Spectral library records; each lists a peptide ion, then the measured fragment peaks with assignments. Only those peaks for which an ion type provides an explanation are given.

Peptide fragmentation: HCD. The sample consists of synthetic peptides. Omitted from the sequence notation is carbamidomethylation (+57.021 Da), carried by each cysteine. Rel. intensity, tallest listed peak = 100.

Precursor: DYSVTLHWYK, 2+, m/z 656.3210
110.07 1 imm. H
129.10 5 y1-H2O
130.09 5 y1-NH3
136.08 6 imm. Y
147.11 23 y1
251.10 100 a2
279.10 40 b2
310.18 19 y2
338.14 3 a3
348.12 33 b3-H2O
366.13 32 b3
424.23 3 y6++
437.20 3 a4
447.19 26 b4-H2O
465.20 6 b4
473.76 13 y7++
496.26 25 y3
508.27 8 y8-H2O++
517.28 82 y8++
548.24 7 b5-H2O
566.25 7 b5
590.29 3 y9-NH3++
598.81 41 y9++
633.32 38 y4
647.32 60 p-H2O++
679.33 3 b6
746.40 18 y5
816.39 20 b7
829.44 2 y6-H2O
847.44 84 y6
946.51 32 y7
1002.46 12 b8
1033.54 79 y8
1165.53 15 b9
Confidence: high, 99%

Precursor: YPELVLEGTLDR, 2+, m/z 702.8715
102.05 3 imm. E
136.08 22 imm. Y
175.12 22 y1
185.16 2 int. LV-CO
199.11 12 int. PE-CO
213.16 3 int. LV
215.14 6 int. TL
227.10 38 int. PE
233.13 20 a2
243.13 6 int. EL
261.12 20 b2
273.12 2 y2-NH3
290.14 3 y2
340.19 39 int. PEL
342.20 3 int. ELV
362.17 2 a3
372.16 3 b3-H2O
390.17 33 b3
403.23 3 y3
439.25 19 int. PELV
475.26 12 a4
485.24 4 b4-H2O
503.25 18 b4
504.27 4 y4
552.34 5 int. PELVL
561.30 39 y5
574.32 11 a5
584.31 3 b5-H2O
602.32 7 b5
612.34 7 y11-H2O++
621.34 30 y11++
672.33 3 y6-H2O
673.32 1 y6-NH3
681.38 4 int. PELVLE
690.34 42 y6
694.36 2 p-NH3++
715.40 2 b6
803.43 100 y7
902.49 68 y8
1015.58 47 y9
1126.61 5 y10-H2O
1144.62 48 y10
1241.68 10 y11
Confidence: high, 99%

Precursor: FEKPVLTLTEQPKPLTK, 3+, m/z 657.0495
120.08 5 imm. F
129.10 43 y1-H2O
130.09 3 y1-NH3
147.11 9 y1
197.13 5 int. PV
226.15 2 int. KP
248.16 4 y2
249.12 9 a2
277.12 12 b2
310.21 3 int. PVL
342.23 4 y6++
397.25 3 y7-H2O++
405.21 5 b3
458.30 6 y4
470.77 2 y8++
471.28 2 y8++ isotope
506.30 3 b9-H2O++
521.30 4 y9++
565.01 33 y15+++
570.82 3 b10-H2O++
608.03 2 y16+++
628.37 4 y11++
651.05 4 p-H2O+++
651.38 14 p-NH3+++
683.44 24 y6
684.91 5 y12++
714.42 4 b6
734.44 3 y13++
773.96 5 y14-H2O++
782.97 100 y14++
794.48 4 y7-NH3
797.46 3 b7-H2O
811.50 3 y7
815.47 5 b7
847.02 19 y15++
861.50 2 b15++
903.01 2 b16-H2O++
911.54 4 y16++
912.02 5 b16++
928.54 3 b8
940.54 7 y8
1029.60 2 b9
1041.59 7 y9
1255.71 2 y11
1368.81 2 y12
Confidence: high, 99%